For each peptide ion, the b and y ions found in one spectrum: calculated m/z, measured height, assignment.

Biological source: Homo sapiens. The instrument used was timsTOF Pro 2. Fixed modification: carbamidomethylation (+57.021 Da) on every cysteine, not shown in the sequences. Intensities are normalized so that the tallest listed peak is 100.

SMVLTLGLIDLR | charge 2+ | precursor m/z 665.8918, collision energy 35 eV
288.203,87 = y2
403.230,62 = y3
532.280,34 = b5
629.398,36 = y5
686.420,100 = y6
799.504,67 = y7
900.551,54 = y8
1013.635,45 = y9
1112.704,44 = y10

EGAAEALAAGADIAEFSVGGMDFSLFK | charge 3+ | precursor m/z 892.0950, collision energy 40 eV
294.181,45 = y2
329.146,34 = b4
407.265,13 = y3
444.220,29 = y7^2
458.188,61 = b5
494.297,75 = y4
501.242,78 = y9^2
529.225,57 = b6
550.776,27 = y10^2
594.292,11 = y11^2
641.366,52 = y5
642.309,84 = b7
667.826,29 = y12^2
713.346,82 = b8
756.393,39 = y6
784.384,51 = b9
841.405,49 = b10
887.433,70 = y7
912.442,11 = b11
944.455,56 = y8
1001.476,100 = y9
1027.469,80 = b12
1100.544,46 = y10
1140.553,57 = b13
1187.577,85 = y11
1211.590,30 = b14
1334.645,42 = y12
1340.633,40 = b15
1534.725,27 = y14

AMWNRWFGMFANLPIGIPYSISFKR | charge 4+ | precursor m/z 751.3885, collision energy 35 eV
499.277,96 = y8^2
525.242,69 = b8^2
537.314,62 = y4
584.330,47 = y10^2
640.872,37 = y11^2
650.398,32 = y5
659.308,32 = b5
689.398,37 = y12^2
699.815,15 = b11^2
737.430,46 = y6
838.480,15 = y15^2
845.388,15 = b6
992.456,65 = b7
997.547,100 = y8
1049.477,62 = b8
1052.026,31 = b18^2
1110.631,18 = y9
1167.652,75 = y10
1180.518,15 = b9
1327.586,18 = b10
1377.789,94 = y12
1512.666,15 = b12

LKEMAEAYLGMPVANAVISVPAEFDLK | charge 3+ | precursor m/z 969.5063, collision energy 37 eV
260.197,32 = y2
410.216,53 = y7^2
502.269,15 = b4
522.292,76 = y4
559.808,68 = y10^2
573.307,15 = b5
644.861,83 = y12^2
667.828,15 = b12^2
717.362,70 = b13^2
722.372,36 = y6
752.881,17 = b14^2
773.386,65 = b7
809.902,32 = b15^2
819.425,73 = y7
845.421,70 = b16^2
894.955,50 = b17^2
918.493,30 = y8
936.450,100 = b8
951.497,36 = b18^2
986.035,15 = y19^2
995.013,77 = b19^2
1005.525,62 = y9
1049.534,33 = b9
1118.609,52 = y10
1167.606,58 = y22^2
1217.678,38 = y11
1237.596,36 = b11
1402.758,56 = y13
1473.795,68 = y14

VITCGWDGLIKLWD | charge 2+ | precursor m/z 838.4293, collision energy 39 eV
314.207,18 = b3
320.124,45 = y2
433.208,47 = y3
531.260,79 = b5
561.303,68 = y4
674.387,89 = y5
717.339,35 = b6
844.493,39 = y7
889.387,19 = b8
959.520,32 = y8
1115.555,37 = b10
1145.599,37 = y9
1202.620,42 = y10
1243.650,35 = b11
1356.734,85 = b12
1362.651,100 = y11
1463.699,34 = y12